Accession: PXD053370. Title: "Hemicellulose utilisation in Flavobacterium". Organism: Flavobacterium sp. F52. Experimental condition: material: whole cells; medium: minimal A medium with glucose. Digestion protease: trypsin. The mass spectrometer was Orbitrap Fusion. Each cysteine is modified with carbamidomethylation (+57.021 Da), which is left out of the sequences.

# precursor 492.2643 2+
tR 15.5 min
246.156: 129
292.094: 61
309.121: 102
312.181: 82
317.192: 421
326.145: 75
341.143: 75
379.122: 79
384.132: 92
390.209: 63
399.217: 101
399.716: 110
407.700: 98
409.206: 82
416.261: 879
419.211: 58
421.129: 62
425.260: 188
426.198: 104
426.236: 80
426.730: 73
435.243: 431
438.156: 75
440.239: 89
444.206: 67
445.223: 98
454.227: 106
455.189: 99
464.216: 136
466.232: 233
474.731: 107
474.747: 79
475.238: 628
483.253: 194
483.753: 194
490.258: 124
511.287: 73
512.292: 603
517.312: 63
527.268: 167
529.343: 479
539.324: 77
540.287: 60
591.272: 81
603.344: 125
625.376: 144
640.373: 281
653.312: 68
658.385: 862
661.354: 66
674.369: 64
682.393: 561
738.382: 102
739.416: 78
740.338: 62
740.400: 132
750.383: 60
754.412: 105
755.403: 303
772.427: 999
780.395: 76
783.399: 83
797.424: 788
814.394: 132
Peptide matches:
#1 NPNELVAAR | low
#2 NPNEIVAAR | low
Precursor neutral mass: 982.514 Da
Ions assigned (top candidate): 246.156 is y2 | 317.192 is y3 | 416.261 is y4 | 529.343 is y5 | 658.385 is y6 | 772.427 is y7 | 435.243 is y8++ | 326.145 is b3 | 455.189 is b4 | 738.382 is b7 | 640.373 is y6-H2O | 754.412 is y7-H2O | 755.403 is y7-NH3 | 426.236 is y8-H2O++ | 426.730 is y8-NH3++ | 309.121 is b3-NH3 | 438.156 is b4-NH3 | 483.753 is prec-NH3++ | 341.143 is internal-PNE | 454.227 is internal-PNEL